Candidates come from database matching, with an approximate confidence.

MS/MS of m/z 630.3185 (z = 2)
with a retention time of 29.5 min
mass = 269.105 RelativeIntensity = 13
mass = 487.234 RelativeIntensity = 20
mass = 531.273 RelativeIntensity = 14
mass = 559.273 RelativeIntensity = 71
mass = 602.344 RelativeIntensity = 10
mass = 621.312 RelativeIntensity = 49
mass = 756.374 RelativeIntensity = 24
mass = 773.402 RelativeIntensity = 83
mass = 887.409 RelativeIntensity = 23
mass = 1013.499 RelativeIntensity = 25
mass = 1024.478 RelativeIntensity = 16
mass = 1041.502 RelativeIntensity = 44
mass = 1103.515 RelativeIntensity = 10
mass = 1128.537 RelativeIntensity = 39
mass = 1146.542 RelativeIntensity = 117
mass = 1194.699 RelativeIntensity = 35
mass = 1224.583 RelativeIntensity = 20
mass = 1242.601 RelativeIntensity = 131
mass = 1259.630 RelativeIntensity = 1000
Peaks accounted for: 487.234 is y4, 621.312 is parent-H2O 2+, 756.374 is b6-NH3, 773.402 is b6, 887.409 is b7-NH3, 1024.478 is b8-NH3, 1041.502 is b8, 1103.515 is y9, 1128.537 is b9, 1259.630 is parent
Peptide candidates: {"RPRTFDMHSL": 0.90}
Elemental formula: C54H86N18O15S
Calculated monoisotopic mass: 1258.6241 Da
Mass error: -1.3 ppm
Backbone bonds with an ion: 4 of 9
Protein match: Cytoplasmic polyadenylation element-binding protein 4 (CPEB4, Q17RY0)
Location: 377-386
Taxon: Homo sapiens
Precursor neutral mass: 1258.622 Da
Order not shown by the fragments: P2-D6, M7-H8

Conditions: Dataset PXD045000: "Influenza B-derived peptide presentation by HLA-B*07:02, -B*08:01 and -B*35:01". The sample was obtained from Homo sapiens. The peptides were analyzed without enzymatic digestion. Note that the instrument was Q Exactive.